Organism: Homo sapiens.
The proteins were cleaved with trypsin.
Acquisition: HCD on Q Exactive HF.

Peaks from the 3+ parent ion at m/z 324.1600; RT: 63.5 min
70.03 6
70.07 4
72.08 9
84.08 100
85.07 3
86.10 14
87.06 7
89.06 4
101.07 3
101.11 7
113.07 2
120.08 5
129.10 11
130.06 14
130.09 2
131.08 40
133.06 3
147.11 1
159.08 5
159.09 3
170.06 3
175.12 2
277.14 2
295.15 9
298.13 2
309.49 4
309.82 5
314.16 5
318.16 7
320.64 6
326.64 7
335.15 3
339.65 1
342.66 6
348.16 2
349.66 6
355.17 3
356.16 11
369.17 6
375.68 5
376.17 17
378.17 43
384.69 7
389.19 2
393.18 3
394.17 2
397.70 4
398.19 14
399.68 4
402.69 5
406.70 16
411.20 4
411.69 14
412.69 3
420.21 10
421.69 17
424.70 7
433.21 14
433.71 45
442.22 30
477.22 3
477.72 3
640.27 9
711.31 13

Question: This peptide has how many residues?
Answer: 8 residues long.

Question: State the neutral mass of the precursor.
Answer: First m/z − 1.00728, then × 3: 969.458 Da.

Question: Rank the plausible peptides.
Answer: KSGYQMEK (95%)

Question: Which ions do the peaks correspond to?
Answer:
* 84.08 = K-NH3 immonium
* 101.07 = Q immonium
* 101.11 = a1
* 129.10 = y1-H2O
* 130.09 = y1-NH3
* 147.11 = y1
* 318.16 = parent-H2O^3
* 339.65 = b6-NH3^2
* 348.16 = b6^2
* 349.66 = y5^2
* 369.17 = y6-H2O^2
* 378.17 = y6^2
* 389.19 = y3-H2O
* 412.69 = b7^2
* 421.69 = y7^2

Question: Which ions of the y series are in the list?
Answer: y1, y5, y6 and y7.

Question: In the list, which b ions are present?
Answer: b6 and b7.

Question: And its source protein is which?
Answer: CCA tRNA nucleotidyltransferase 1, mitochondrial (TRNT1, Q96Q11), residues 417 to 424.

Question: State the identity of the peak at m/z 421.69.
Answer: The ion at m/z 421.69 is y7^2, corresponding to the last 7 residues (SGYQMEK), charge 2+.